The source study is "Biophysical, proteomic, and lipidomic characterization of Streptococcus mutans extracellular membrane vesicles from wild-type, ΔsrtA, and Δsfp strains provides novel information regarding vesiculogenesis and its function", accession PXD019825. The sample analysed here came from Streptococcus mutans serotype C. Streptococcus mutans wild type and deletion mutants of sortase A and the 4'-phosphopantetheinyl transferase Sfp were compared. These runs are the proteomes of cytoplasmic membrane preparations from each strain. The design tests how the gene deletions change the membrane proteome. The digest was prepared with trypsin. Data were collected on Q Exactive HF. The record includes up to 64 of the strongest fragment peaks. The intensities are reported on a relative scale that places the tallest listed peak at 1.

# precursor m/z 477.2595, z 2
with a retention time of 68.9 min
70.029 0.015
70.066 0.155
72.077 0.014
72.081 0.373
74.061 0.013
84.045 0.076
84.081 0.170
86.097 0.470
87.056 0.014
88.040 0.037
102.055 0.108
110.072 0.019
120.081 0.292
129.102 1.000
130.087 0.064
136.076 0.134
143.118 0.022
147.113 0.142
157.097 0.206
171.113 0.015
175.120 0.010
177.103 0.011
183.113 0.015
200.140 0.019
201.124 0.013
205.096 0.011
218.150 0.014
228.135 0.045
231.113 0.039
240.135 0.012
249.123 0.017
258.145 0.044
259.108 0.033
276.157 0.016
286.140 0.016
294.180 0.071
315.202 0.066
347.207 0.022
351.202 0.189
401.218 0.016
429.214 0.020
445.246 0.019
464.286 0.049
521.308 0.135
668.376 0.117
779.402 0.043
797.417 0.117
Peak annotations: y1 = 147.11; y2 = 294.18; y3 = 351.20; y4 = 464.29; y5 = 521.31; y6 = 668.38; y7 = 797.42; b2 = 157.10; b3 = 286.14; y1-NH3 = 130.09; y7-H2O = 779.40; a2 = 129.10; a3 = 258.15; int(GL-CO) = 143.12; int(GL) = 171.11; int(FG-CO) = 177.10; int(FG) = 205.10; int(GLG) = 228.14; imm. V = 72.08; imm. E-H2O = 84.05; imm. K-NH3 = 84.08; imm. L/I = 86.10; imm. E = 102.06; imm. F = 120.08
First choice: GVEFGLGFK (99%)
Modifications: none; Calculated mass: 952.5018 Da; Bond coverage: 7 of 8; Organism: Streptococcus mutans; Order not shown by the fragments: G1-V2